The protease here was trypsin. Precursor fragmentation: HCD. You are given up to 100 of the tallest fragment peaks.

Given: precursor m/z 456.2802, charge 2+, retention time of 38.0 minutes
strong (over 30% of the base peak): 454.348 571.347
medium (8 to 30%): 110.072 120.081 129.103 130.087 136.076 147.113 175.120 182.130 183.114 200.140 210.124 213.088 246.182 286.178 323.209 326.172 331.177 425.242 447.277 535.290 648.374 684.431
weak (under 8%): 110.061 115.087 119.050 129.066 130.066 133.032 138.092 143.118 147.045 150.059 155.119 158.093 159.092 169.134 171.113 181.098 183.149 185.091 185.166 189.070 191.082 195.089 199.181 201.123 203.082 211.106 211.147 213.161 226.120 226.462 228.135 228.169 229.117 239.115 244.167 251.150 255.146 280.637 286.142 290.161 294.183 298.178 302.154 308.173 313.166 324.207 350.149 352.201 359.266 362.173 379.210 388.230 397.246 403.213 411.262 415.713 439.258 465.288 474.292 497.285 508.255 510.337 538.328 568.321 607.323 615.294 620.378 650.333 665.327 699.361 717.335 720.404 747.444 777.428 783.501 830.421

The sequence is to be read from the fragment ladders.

The precursor, m/z 456.2802 with charge state 2+, has neutral mass 910.546 Da.

The y series is read from the C-terminus and starts from water plus a proton (19.018):
y1 147.113: +128.095 = K
y2 246.182: +99.069 = V
y3 359.266: +113.084 = L/I
y4 474.292: +115.026 = D
y5 571.347: +97.055 = P
y6 684.431: +113.084 = L/I
y7 783.501: +99.070 = V
Taking the last y ion from MH+ leaves 128.05 = Q

The spectrum is assigned to QVLPDIVK, calculated mass 910.549 Da. The ladders do not distinguish L from I.

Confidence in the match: very strong
Marked peaks: 571.35 is y5 | 326.17 is internal-LPD | 147.11 is y1 | 535.29 is b5-H2O | 129.10 is y1-H2O | 200.14 is a2 | 130.09 is y1-NH3 | 684.43 is y6 | 648.37 is b6-H2O | 210.12 is b2-H2O | 286.18 is y5++ | 246.18 is y2 | 323.21 is b3-H2O | 447.28 is p-H2O++ | 425.24 is internal-VLPD | 359.27 is y3 | 228.14 is b2 | 474.29 is y4 | 439.26 is internal-LPDI | 747.44 is b7-H2O | 211.11 is b2-NH3 | 783.50 is y7 | 228.17 is y2-H2O